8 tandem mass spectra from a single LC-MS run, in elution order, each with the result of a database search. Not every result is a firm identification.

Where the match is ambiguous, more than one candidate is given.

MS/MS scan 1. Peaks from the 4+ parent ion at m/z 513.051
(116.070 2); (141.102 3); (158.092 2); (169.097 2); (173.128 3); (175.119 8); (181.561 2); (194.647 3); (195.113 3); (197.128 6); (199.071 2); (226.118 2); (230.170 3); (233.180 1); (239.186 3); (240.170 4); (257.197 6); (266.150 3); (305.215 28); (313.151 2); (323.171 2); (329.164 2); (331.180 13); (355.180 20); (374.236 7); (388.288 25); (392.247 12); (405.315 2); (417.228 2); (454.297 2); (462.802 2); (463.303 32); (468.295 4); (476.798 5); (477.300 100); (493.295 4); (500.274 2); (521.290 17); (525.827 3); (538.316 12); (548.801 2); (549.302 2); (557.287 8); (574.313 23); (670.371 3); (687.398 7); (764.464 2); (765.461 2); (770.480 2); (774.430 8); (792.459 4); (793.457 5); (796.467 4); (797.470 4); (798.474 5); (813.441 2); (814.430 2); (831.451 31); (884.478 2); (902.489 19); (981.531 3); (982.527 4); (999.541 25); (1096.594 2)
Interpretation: [+304.2071]-TASIELRVTSLNR[+0.9840]QR (prob. 35%) or [+304.2071]-TASIELRVTSLNRQ[+0.9840]R (prob. 5%) or none of these (prob. 60%)
Identified fragments under the best match: 158.092 [y1-NH3], 175.119 [y1], 305.215 [tag ion], 477.300 [b2], 538.316 [b7++], 557.287 [y4-NH3], 574.313 [y4], 670.371 [y5-NH3], 687.398 [y5], 774.430 [y6]

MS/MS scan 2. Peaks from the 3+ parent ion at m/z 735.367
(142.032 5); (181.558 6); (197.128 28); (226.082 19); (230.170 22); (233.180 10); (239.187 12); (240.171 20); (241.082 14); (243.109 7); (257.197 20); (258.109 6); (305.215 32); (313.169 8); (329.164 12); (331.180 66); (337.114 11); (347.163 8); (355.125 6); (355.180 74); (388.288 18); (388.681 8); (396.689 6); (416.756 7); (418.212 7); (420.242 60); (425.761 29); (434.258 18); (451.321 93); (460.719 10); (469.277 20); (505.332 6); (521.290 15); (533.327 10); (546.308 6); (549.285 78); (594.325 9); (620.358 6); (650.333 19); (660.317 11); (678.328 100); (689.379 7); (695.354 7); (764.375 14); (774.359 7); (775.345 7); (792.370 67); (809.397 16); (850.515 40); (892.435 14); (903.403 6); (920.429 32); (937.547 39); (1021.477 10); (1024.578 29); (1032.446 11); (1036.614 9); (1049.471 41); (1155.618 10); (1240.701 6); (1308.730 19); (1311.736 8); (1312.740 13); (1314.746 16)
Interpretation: [+304.2071]-DEENGEDRDTASEK[+304.2071] selected as M+1 (prob. 45%) or none of these (prob. 55%)
Identified fragments: 305.215 [tag ion], 420.242 [b1], 451.321 [y1], 521.290 [a2], 549.285 [b2], 650.333 [a3], 660.317 [b3-H2O], 678.328 [b3], 764.375 [a4], 774.359 [b4-H2O], 775.345 [b4-NH3], 792.370 [b4]

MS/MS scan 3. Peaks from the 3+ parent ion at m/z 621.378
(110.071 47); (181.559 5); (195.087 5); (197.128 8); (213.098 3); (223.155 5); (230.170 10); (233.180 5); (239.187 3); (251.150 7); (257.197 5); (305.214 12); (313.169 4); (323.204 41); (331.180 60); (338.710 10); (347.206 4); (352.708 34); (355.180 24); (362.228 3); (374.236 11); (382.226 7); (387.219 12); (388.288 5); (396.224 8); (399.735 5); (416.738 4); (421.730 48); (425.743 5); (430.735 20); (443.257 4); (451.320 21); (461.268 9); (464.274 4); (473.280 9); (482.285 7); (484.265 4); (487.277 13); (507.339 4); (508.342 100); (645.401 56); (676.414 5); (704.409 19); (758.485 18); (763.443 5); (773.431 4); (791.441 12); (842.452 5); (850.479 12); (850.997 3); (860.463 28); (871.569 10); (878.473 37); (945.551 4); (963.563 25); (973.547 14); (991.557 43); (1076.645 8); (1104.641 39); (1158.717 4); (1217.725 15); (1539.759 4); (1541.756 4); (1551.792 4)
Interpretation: not identified

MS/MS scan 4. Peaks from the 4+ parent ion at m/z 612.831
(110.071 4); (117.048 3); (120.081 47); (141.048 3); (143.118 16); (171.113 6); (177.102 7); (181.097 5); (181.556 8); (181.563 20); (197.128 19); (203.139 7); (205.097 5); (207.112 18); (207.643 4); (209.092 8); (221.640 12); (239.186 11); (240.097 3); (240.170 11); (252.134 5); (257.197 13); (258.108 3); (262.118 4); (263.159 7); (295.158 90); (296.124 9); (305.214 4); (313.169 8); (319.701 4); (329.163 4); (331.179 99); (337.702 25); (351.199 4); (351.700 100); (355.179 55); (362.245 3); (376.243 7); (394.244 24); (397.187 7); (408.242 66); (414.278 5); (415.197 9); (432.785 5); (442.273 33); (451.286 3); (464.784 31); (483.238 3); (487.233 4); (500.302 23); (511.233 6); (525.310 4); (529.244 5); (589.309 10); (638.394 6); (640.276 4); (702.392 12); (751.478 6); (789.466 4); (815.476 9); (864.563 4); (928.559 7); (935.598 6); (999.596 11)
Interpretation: unknown

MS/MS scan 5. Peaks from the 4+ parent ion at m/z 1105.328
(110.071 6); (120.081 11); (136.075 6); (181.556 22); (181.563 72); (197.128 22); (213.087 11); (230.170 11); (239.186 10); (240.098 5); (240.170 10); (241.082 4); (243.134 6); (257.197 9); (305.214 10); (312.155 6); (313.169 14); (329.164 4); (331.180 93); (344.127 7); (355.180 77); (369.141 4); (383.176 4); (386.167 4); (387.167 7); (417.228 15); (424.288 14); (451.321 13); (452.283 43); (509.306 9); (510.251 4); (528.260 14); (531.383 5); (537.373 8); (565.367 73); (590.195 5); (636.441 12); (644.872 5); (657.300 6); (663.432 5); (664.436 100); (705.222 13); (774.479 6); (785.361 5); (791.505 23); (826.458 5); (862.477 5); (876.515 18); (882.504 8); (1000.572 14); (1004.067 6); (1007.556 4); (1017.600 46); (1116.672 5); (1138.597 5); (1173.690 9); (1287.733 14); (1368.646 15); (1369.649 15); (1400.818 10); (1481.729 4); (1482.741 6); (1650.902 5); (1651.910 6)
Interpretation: [+304.2071]-VEQLFQVM[+15.9949]NGILAQDSAC[+57.0215]SQRALQLRTYSVVPMTSR selected as M+1 (prob. 35%) or [+304.2071]-VEQLFQVMNGILAQDSAC[+57.0215]SQRALQLRTYSVVPM[+15.9949]TSR selected as M+1 (prob. 15%) or [+304.2071]-VEQLFQVM[+15.9949]N[+0.9840]GILAQDSAC[+57.0215]SQRALQLRTYSVVPMTSR (prob. 10%) or none of these (prob. 40%)
Identified fragments under the best match: 120.081 [imm F], 136.075 [imm Y], 305.214 [tag ion], 774.479 [b4], 1650.902 [y14], 1651.910 [y14 iso1]

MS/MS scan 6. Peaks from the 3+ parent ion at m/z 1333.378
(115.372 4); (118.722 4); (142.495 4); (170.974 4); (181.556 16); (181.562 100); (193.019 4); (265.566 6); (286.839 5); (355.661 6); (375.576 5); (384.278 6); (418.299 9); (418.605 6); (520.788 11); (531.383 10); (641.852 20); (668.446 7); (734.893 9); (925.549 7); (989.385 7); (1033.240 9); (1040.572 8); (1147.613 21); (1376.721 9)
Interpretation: [+304.2071]-LIHEQDLEWLQQADVVVAEVTQPSLGVGYELGR selected as M+2 (prob. 90%)
PTMs: a TMTpro tag on the N-terminus
Calculated monoisotopic mass: 3995.0965 Da
Stretches of unproven order: E4-Q5, L7-E8, L10-V20, T21-Q22, P23-R33
Identified fragments: 418.299 [b1], 520.788 [b6++], 531.383 [b2], 641.852 [b8++], 668.446 [b3], 734.893 [b9++], 925.549 [b5], 1040.572 [b6], 1147.613 [y11], 1376.721 [y13]

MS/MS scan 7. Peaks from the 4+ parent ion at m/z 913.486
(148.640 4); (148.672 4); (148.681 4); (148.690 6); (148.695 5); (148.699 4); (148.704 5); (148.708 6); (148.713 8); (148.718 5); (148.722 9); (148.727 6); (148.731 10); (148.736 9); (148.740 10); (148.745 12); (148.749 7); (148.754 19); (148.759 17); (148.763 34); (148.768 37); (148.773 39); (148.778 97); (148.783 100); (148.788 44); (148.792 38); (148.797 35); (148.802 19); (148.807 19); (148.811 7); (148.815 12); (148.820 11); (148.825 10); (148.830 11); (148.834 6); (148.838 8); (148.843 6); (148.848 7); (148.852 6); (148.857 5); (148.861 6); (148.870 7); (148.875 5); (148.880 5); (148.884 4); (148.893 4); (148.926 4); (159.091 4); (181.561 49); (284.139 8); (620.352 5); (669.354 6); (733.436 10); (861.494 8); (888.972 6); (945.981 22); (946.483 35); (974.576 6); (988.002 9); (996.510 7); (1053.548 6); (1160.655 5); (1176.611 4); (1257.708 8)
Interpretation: AVRPWQWAWRPPPFDTLTTSPWLQLFINAR (prob. 90%)
PTMs: none
Calculated monoisotopic mass: 3649.9099 Da
Stretches of unproven order: A1-R10, P11-D15, L17-S20, F26-R30
Identified fragments: 159.091 [imm W], 620.352 [y5], 669.354 [b10++], 733.436 [y6], 861.494 [y7], 945.981 [b15++], 946.483 [b15++ iso1], 974.576 [y8], 996.510 [b16++], 1160.655 [y9], 1257.708 [y10]

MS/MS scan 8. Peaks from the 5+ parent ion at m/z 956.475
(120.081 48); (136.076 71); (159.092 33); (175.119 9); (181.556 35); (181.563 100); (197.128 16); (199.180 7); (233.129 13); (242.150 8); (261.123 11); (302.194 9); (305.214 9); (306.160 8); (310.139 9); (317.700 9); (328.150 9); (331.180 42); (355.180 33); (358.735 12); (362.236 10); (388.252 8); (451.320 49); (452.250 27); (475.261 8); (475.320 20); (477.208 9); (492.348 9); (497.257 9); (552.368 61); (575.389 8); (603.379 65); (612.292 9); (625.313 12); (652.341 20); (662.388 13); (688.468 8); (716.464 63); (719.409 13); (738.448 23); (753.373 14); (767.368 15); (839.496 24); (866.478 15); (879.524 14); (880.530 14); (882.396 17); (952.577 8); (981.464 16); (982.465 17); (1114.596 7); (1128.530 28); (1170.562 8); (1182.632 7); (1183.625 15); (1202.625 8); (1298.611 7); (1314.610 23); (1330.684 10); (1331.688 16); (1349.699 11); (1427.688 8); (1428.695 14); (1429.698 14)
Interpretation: [+304.2071]-GLQLYSSEPTEPYLSSQNYGELFSNQIIWFVDDTNVYR selected as M+1 (prob. 80%) or none of these (prob. 20%)
Identified fragments: 120.081 [imm F], 136.076 [imm Y], 159.092 [imm W], 175.119 [y1], 305.214 [tag ion], 310.139 [EPT-H2O internal], 328.150 [EPT internal], 362.236 [b1], 475.320 [b2], 477.208 [FSNQ internal], 575.389 [a3], 603.379 [b3], 652.341 [y5], 688.468 [a4], 716.464 [b4], 767.368 [y6], 879.524 [b5], 880.530 [b5 iso1], 882.396 [y7], 981.464 [y8], 982.465 [y8 iso1], 1128.530 [y9], 1182.632 [b8], 1183.625 [b8 iso1], 1314.610 [y10], 1427.688 [y11], 1428.695 [y11 iso1], 1429.698 [y11 iso2]

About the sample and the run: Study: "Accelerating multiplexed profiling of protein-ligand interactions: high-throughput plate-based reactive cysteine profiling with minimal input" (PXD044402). The sample is from Homo sapiens. The study develops a plate-based, low-input, 18-plex TMT reactive cysteine profiling platform and uses it to screen electrophile libraries and covalent drugs for cysteine engagement in native human cell proteomes. Compound-treated lysates are labelled with a desthiobiotin iodoacetamide probe, multiplexed with TMT, enriched on streptavidin and analysed by LC-MS/MS. Conditions of this sample: strain: HEK293T; material: cell lysate; extract: DBIA-labelled cysteine peptides, streptavidin enrichment. The proteins were cleaved with trypsin. Fragment spectra were generated by HCD and measured on Orbitrap Eclipse.